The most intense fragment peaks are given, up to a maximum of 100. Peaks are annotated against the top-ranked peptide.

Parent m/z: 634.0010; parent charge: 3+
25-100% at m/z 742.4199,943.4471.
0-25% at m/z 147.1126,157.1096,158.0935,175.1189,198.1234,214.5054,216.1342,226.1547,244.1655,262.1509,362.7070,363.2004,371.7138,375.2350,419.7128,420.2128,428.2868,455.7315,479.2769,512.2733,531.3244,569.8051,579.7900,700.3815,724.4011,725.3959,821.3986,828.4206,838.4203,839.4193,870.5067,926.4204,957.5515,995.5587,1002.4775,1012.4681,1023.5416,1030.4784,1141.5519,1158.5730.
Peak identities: {"157.1096": "y1-H2O", "158.0935": "y1-NH3", "175.1189": "y1", "198.1234": "internal SK-H2O", "216.1342": "internal SK", "226.1547": "internal KP", "262.1509": "y2", "362.7070": "y7-H2O++", "363.2004": "y7-NH3++", "371.7138": "y7++", "375.2350": "y3", "479.2769": "y9++", "531.3244": "y5", "579.7900": "b10++", "725.3959": "y7-NH3", "742.4199": "y7", "828.4206": "b7", "870.5067": "y8", "926.4204": "b8-NH3", "943.4471": "b8", "957.5515": "y9", "1002.4775": "a9", "1012.4681": "b9-H2O", "1030.4784": "b9", "1141.5519": "b10-NH3", "1158.5730": "b10"}
Matches:
- RKGEVEEDSKPNGVLSR (firm)
Formula: C78H134N26O29
Calculated mass: 1898.9810 Da
Matched intensity: 75%
Bond coverage: 8 of 16
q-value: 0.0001
Protein's organism: Mus musculus
Precursor neutral mass: 1898.981 Da

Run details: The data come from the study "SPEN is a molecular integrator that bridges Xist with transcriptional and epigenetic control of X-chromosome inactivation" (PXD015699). Material from Mus musculus was analysed. Recorded for this sample: material: nuclear extract; extract: GFP-trap immunoprecipitate. Digestion enzyme: trypsin. MS2 spectra: HCD, acquired on Q Exactive HF-X.